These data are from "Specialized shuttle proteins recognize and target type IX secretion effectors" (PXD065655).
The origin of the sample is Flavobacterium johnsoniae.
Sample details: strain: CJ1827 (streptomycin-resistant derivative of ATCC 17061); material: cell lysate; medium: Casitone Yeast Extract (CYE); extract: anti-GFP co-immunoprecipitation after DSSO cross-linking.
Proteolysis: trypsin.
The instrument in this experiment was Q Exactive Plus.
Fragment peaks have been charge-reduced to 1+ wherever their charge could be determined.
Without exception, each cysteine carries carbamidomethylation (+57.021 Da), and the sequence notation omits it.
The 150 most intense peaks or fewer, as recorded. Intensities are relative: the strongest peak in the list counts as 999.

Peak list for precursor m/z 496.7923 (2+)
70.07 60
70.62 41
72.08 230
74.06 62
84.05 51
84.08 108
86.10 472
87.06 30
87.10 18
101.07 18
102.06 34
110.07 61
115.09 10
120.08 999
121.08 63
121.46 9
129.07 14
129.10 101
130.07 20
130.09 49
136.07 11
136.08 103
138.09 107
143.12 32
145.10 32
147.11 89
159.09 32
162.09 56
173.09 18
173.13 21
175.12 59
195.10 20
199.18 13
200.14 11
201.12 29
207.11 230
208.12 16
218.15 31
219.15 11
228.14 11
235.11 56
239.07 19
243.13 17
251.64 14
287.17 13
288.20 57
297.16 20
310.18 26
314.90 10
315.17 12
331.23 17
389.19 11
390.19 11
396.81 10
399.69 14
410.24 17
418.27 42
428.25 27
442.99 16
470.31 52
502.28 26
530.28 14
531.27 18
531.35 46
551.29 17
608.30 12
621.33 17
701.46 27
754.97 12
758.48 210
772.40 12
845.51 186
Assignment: FSGGLLSLAK
Estimated confidence: firm
Elemental formula: C46H77N11O13
Theoretical neutral mass: 991.5702 Da
Precursor mass error: -0.2 ppm
Cleavages seen: 8 of 9
Organism: Flavobacterium johnsoniae
Neutral mass: 991.570 Da
Stretches of unproven order: G4-L5
What each peak is:
y1 +K: 147.11
y2 +A: 218.15
y3 +L: 331.23
y4 +S: 418.27
y5 +L: 531.35
y7 +GL: 701.46
y8 +G: 758.48
y9 +S: 845.51
b2 +FS: 235.11
y1-H2O: 129.10
y1-NH3: 130.09
y2-H2O: 200.14
y2-NH3: 201.12
a2: 207.11
int GGL: 228.14
int SGGL: 315.17
immonium K-NH3: 84.08
immonium L/I: 86.10
immonium F: 120.08
immonium L/I isotope: 87.10
immonium F isotope: 121.08
a2 isotope: 208.12